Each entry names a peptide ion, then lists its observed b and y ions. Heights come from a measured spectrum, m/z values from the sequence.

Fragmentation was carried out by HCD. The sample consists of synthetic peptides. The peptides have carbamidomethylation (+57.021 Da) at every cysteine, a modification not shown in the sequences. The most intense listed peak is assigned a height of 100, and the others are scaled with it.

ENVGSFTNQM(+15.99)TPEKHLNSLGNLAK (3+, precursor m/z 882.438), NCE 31
147.113	17	y1+
218.150	16	y2+
244.093	100	b2+
331.234	10	y3+
343.161	10	b3+
400.183	3	b4+
445.277	6	y4+
487.215	2	b5+
502.298	20	y5+
533.804	7	y10++
597.851	3	y11++
615.382	6	y6+
702.414	11	y7+
710.899	21	y13++
761.423	7	y14++
816.457	19	y8+
834.941	9	y15++
898.970	8	y16++
929.541	15	y9+
955.991	13	y17++
1006.515	21	y18++
1066.600	18	y10+
1080.049	14	y19++
1123.565	11	y20++
1152.076	26	y21++
1194.695	4	y11+
1201.610	5	y22++
1420.791	22	y13+

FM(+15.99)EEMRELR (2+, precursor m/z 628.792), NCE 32
175.119	54	y1+
288.203	100	y2+
295.111	8	b2+
352.697	35	y5++
417.219	21	y6++
481.740	9	y7++
555.258	2	y8++
704.387	3	y5+
840.338	3	b6+
962.472	3	y7+
969.380	14	b7+
1082.464	4	b8+

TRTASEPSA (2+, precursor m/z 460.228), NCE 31
177.087	7	y2+
274.140	24	y3+
372.188	4	b7++
430.241	5	b4+
517.273	13	b5+
646.315	100	b6+

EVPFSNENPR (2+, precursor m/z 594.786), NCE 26
175.119	1	y1+
229.118	3	b2+
272.172	2	y2+
326.171	1	b3+
358.670	1	y6++
386.215	1	y3+
432.204	1	y7++
473.239	1	b4+
480.730	100	y8++
515.257	1	y4+
530.265	1	y9++
560.271	1	b5+
629.300	2	y5+
716.332	11	y6+
863.401	5	y7+
917.400	1	b8+
960.453	15	y8+

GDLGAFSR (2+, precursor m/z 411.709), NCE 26
173.056	7	b2+
175.119	4	y1+
240.632	1	y4++
262.151	5	y2+
286.140	3	b3+
325.685	7	y6++
343.161	2	b4+
409.219	22	y3+
414.198	1	b5+
480.257	25	y4+
537.278	100	y5+
561.267	1	b6+
650.362	14	y6+